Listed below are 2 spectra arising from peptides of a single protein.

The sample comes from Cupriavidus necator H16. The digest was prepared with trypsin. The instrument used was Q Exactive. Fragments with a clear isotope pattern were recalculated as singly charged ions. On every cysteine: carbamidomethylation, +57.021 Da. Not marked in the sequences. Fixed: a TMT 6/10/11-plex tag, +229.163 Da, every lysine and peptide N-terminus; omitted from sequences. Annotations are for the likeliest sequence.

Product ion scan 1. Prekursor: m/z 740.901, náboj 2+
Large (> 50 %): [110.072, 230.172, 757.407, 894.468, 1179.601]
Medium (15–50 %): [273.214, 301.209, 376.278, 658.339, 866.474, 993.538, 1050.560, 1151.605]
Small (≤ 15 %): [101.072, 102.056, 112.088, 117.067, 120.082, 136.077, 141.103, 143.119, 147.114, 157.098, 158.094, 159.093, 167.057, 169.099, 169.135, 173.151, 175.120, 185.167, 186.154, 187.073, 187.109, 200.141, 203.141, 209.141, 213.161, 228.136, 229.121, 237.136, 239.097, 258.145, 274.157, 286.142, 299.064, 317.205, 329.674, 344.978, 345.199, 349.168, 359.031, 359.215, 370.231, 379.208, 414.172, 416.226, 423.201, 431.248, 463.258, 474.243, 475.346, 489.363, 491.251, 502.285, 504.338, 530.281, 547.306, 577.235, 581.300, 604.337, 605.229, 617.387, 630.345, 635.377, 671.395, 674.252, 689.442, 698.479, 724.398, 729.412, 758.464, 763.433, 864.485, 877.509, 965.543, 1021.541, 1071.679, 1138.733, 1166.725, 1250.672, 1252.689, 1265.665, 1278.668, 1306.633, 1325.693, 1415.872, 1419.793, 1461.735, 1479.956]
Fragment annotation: 203.141: y2 | 431.248: y4 | 724.398: y7 | 345.199: b1 | 530.281: b3 | 658.339: b4 | 757.407: b5 | 894.468: b6 | 993.538: b7 | 1050.560: b8 | 1179.601: b9 | 1278.668: b10 | 581.300: b9-H2O++ | 317.205: a1 | 502.285: a3 | 630.345: a4 | 729.412: a5 | 866.474: a6 | 965.543: a7 | 1151.605: a9 | 1250.672: a10 | 157.098: internal-VG | 185.167: internal-VL-CO | 187.073: internal-GE | 200.141: internal-QV-CO | 209.141: internal-VH-CO | 213.161: internal-VL | 228.136: internal-QV | 229.121: internal-EV | 237.136: internal-VH | 286.142: internal-VGE | 423.201: internal-HVGE | 101.072: immonium Q | 102.056: immonium E | 110.072: immonium H | 230.172: cleaved tag
Proposed peptides:
1) DGQQVHVGEVLA - very strong

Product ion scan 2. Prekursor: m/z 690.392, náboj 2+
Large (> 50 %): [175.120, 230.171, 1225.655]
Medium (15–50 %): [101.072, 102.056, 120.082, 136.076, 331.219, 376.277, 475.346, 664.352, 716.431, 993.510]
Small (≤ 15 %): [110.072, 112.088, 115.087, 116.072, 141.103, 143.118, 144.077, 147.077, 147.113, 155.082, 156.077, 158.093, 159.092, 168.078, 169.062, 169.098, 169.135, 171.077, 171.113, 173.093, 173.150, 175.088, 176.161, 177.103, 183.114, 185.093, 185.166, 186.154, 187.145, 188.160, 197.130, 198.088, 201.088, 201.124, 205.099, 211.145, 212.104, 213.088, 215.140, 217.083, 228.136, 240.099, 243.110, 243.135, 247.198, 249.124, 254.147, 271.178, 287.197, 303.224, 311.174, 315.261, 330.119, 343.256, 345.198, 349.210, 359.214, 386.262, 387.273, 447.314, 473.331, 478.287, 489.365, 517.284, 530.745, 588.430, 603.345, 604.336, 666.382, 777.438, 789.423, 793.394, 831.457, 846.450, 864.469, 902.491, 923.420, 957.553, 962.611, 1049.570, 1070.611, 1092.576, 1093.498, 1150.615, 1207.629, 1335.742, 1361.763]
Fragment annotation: 175.120: y1 | 387.273: y3 | 603.345: y5 | 716.431: y6 | 831.457: y7 | 902.491: y8 | 1049.570: y9 | 331.219: b1 | 478.287: b2 | 664.352: b4 | 777.438: b5 | 864.469: b6 | 993.510: b7 | 1092.576: b8 | 158.093: y1-NH3 | 271.178: y2-NH3 | 846.450: b6-H2O | 303.224: a1 | 102.056: immonium E | 112.088: immonium R-NH3 | 120.082: immonium F | 230.171: cleaved tag
Proposed peptides:
1) TFADISEVIR - very strong

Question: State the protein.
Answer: DNA-directed RNA polymerase subunit beta' (rpoC, Q0K607).

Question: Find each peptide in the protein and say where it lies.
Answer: TFADISEVIR (527-536), DGQQVHVGEVLA (1118-1129).

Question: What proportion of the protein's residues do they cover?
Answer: Of 1415 residues, they cover 22 (2%).